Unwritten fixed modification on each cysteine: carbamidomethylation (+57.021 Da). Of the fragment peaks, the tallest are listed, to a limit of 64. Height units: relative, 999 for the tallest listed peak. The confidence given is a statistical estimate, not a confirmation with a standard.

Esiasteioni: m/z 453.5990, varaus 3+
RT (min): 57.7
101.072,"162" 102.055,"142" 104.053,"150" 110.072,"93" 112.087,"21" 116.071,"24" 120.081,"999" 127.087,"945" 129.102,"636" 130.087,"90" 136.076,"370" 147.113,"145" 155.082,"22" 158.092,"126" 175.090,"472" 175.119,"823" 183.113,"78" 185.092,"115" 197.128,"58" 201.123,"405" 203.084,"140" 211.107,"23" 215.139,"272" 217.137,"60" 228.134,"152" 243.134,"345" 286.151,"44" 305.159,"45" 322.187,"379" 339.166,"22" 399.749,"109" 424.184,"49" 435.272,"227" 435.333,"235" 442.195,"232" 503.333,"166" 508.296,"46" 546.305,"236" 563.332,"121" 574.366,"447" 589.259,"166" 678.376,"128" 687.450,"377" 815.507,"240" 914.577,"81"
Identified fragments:
mz,ion
175.119,y1
503.333,y4
574.366,y5
687.450,y6
815.507,y7
914.577,y8
203.084,b2
158.092,y1-NH3
175.090,a2
101.072,Q immonium
102.055,E immonium
104.053,M immonium
112.087,R-NH3 immonium
Sequence: AMLEVQIASIKR
Probability: 99%
Monoisotopic mass: 1357.7752 Da; Explained intensity: 33%; Backbone bonds with an ion: 7 of 11; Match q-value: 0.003; From protein: Arabinosyltransferase RRA3 (RRA3, Q9LN62); Protein's organism: Arabidopsis thaliana

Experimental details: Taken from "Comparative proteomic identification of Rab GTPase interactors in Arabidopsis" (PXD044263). Sample organism: Arabidopsis thaliana. Recorded for this sample: strain: Col-0; material: roots; treatment: naphthyl acetic acid; dose: 5 µM; time: 3 days after treatment (17 days growth); medium: 0.3x Murashige and Skoog, 1% sucrose, liquid; extract: anti-GFP co-immunoprecipitation of crosslinked microsomes. Protein digestion was performed with trypsin. The spectra were recorded on Q Exactive.